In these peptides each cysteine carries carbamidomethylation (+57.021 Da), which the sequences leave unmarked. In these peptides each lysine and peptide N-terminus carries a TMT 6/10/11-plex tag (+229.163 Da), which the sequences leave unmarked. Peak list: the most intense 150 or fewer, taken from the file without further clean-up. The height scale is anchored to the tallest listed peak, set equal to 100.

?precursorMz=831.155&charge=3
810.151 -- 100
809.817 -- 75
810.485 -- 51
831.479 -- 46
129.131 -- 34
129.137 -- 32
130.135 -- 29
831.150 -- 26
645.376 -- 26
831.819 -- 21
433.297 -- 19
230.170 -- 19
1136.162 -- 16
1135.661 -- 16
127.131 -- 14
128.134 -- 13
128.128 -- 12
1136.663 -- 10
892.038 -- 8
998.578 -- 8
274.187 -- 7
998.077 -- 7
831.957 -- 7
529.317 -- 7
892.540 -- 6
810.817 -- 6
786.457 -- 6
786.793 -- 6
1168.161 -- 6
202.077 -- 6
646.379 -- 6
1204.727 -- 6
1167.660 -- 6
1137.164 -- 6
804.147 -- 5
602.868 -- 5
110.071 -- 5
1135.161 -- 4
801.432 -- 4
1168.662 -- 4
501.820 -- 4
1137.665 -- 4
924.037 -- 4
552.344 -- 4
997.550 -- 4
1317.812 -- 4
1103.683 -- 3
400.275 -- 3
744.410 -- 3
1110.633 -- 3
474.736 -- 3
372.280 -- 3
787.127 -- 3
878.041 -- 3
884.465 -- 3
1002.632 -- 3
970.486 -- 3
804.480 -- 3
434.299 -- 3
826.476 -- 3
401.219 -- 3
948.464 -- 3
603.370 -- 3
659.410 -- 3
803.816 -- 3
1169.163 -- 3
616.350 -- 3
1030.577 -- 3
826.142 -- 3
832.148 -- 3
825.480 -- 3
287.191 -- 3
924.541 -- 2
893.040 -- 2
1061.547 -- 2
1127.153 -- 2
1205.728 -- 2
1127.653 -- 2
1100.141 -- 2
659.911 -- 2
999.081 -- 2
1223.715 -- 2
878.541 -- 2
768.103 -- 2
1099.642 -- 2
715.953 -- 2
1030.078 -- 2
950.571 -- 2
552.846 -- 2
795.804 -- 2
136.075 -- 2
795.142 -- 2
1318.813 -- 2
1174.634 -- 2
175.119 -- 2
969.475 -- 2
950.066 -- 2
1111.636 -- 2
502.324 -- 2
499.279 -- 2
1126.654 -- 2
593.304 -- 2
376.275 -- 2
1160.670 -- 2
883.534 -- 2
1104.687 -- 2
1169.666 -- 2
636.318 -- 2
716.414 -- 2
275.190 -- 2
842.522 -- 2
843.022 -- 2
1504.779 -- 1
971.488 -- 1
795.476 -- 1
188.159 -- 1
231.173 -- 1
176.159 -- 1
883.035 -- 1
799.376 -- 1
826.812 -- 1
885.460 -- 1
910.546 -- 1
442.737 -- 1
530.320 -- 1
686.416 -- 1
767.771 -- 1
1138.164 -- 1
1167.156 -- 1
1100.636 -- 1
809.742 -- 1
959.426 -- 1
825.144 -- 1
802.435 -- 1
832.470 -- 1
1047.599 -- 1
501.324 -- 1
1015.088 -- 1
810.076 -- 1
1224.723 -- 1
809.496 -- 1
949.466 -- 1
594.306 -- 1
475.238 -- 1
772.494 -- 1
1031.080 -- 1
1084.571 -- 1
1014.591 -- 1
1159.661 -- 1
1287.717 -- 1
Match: GIESQGM(ox)LLLTTKPDGK
Est. probability: 99%
Theoretical neutral mass: 2490.4336 Da; Explained intensity: 72%; Cleavages seen: 15 of 16; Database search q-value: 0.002; Observed mass: 2490.443 Da
Interpreted peaks: 127.131 = tag reporter; 128.128 = tag reporter; 128.134 = tag reporter; 129.131 = tag reporter; 129.137 = tag reporter; 130.135 = tag reporter; 230.170 = cleaved tag; 231.173 = cleaved tag isotope; 287.191 = b1; 372.280 = a2; 376.275 = y1; 400.275 = b2; 433.297 = y2; 434.299 = y2 isotope; 501.324 = a3; 501.820 = y5++; 502.324 = y5++ isotope; 529.317 = b3; 530.320 = b3 isotope; 552.344 = y6++; 552.846 = y6++ isotope; 602.868 = y7++; 603.370 = y7++ isotope; 616.350 = b4; 645.376 = y4; 646.379 = y4 isotope; 659.410 = y8++; 659.911 = y8++ isotope; 715.953 = y9++; 716.414 = a5; 744.410 = b5; 772.494 = y10++; 801.432 = b6; 802.435 = b6 isotope; 809.817 = precursor-CH4SO+++; 810.151 = precursor-CH4SO+++ isotope; 810.485 = precursor-CH4SO+++ 2nd isotope; 810.817 = precursor-CH4SO+++ 3rd isotope; 825.144 = precursor-H2O+++; 825.480 = precursor-NH3+++; 831.150 = precursor+++; 831.479 = precursor+++ isotope; 831.819 = precursor+++ 2nd isotope; 832.148 = precursor+++ 3rd isotope; 884.465 = b7-CH4SO; 885.460 = b7-CH4SO isotope; 924.037 = b13++; 924.541 = b13++ isotope; 948.464 = b7; 949.466 = b7 isotope; 997.550 = b8-CH4SO; 1002.632 = y5; 1030.078 = b15++; 1030.577 = b15++ isotope; 1031.080 = b15++ 2nd isotope; 1061.547 = b8; 1103.683 = y6; 1104.687 = y6 isotope; 1110.633 = b9-CH4SO; 1111.636 = b9-CH4SO isotope; 1174.634 = b9; 1204.727 = y7; 1205.728 = y7 isotope; 1223.715 = b10-CH4SO; 1224.723 = b10-CH4SO isotope; 1287.717 = b10; 1317.812 = y8; 1318.813 = y8 isotope

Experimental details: The material is from Chryseobacterium sp. P567. Sample conditions: strain: WX1; material: cells; time: 24 h; medium: doxycycline degradation medium. The proteins were cleaved with trypsin. The fragmentation method was HCD, and the measurements were made on Orbitrap Exploris 480.